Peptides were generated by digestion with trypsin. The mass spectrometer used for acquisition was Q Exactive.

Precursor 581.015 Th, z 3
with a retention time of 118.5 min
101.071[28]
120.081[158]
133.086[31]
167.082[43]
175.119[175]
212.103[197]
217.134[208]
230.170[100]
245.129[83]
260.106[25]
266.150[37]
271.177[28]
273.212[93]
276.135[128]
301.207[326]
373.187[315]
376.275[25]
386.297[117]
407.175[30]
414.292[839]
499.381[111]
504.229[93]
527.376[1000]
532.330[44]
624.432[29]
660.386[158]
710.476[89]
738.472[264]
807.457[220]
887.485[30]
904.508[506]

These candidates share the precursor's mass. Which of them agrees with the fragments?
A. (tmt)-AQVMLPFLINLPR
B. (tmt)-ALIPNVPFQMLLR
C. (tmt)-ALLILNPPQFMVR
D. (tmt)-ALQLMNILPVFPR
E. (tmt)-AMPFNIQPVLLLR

It's B: (tmt)-ALIPNVPFQMLLR. Count the b and y ions that match: 2 for A, 10 for B, 4 for C, 3 for D and 2 for E.

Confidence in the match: confident
Peak labels: 101.071 immonium Q; 120.081 immonium F; 175.119 y1; 212.103 internal-PN; 217.134 internal-PF-CO; 230.170 intact tag; 245.129 internal-PF; 260.106 internal-QM; 271.177 y2-NH3; 273.212 a1; 276.135 internal-FQ; 301.207 b1; 373.187 internal-PFQ; 386.297 a2; 407.175 internal-FQM; 414.292 b2; 499.381 a3; 504.229 internal-PFQM; 527.376 b3; 532.330 y4; 624.432 b4; 660.386 y5; 710.476 a5; 738.472 b5; 807.457 y6; 887.485 y7-NH3; 904.508 y7